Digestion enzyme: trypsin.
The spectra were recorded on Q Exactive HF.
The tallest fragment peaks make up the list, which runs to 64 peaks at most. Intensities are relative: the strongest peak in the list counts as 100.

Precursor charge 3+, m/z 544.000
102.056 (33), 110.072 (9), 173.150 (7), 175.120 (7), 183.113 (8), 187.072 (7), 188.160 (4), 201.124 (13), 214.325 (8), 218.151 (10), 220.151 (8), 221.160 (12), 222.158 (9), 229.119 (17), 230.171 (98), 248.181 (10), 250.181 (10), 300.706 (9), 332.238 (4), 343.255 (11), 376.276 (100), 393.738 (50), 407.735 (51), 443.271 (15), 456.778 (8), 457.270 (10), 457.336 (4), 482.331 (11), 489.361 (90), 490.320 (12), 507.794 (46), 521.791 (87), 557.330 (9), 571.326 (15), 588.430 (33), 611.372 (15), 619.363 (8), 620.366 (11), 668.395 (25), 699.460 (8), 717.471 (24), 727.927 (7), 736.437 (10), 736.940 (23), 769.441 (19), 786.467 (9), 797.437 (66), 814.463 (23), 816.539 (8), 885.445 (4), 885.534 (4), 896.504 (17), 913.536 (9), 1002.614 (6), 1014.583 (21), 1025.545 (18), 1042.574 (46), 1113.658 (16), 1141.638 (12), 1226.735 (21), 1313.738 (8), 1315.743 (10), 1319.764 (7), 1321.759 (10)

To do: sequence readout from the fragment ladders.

The 3+ precursor ion, m/z 544.000, has neutral mass 1628.978 Da.

Start at 19.018 (water plus a proton) and follow the y series from the C-terminus:
y1 376.276: +357.258 = K(+229.16)
y2 489.361: +113.085 = L/I
y3 588.430: +99.069 = V
y4 717.471: +129.041 = E
y5 816.539: +99.068 = V
y? 1002.614: +186.075 = a gap that may be W, or A + D, or E + G (this step gives no order)
Spacing between the final y ion and MH+: 627.37 = a gap (residues unknown)

The b ladder begins at 1.007 (a proton) and is read from the N-terminus:
b1 343.255: +342.248 = L/I with the terminal +229.16
b? 814.463: +471.208 = a gap (residues unknown)
b? 913.536: +99.073 = V
b? 1042.574: +129.038 = E
b? 1141.638: +99.064 = V
Final b -> MH+ less water: 470.34 = a gap that may be K(+229.16) + L/I (this step gives no order)

Given the precursor mass, the b ion at 343.255 and the y ion at 1002.614 break bonds that are 285.12 apart: a gap that may be E + R (this step gives no order)

From these steps alone: [TMT6plex]-L[285.12][186.075]VEVLK[TMT6plex]. L is written for L/I.

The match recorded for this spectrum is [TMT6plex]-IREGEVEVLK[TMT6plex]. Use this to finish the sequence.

RE weighs 285.144, for the gap of 285.12.
GE weighs 186.064, for the gap of 186.075.
The peptide's calculated mass is 1628.987 Da.

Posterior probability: 0.90
Fragment annotation: 376.276 is y1, 489.361 is y2, 588.430 is y3, 717.471 is y4, 816.539 is y5, 1002.614 is y7, 343.255 is b1, 250.181 is b2++, 814.463 is b5, 407.735 is b5++, 913.536 is b6, 457.270 is b6++, 1042.574 is b7, 521.791 is b7++, 1141.638 is b8, 571.326 is b8++, 699.460 is y4-H2O, 482.331 is b2-NH3, 611.372 is b3-NH3, 668.395 is b4-NH3, 797.437 is b5-NH3, 896.504 is b6-NH3, 1025.545 is b7-NH3, 786.467 is a5, 885.534 is a6, 1014.583 is a7, 187.072 is int. EG, 201.124 is int. EV-CO, 229.119 is int. EV, 102.056 is imm. E, 230.171 is cleaved tag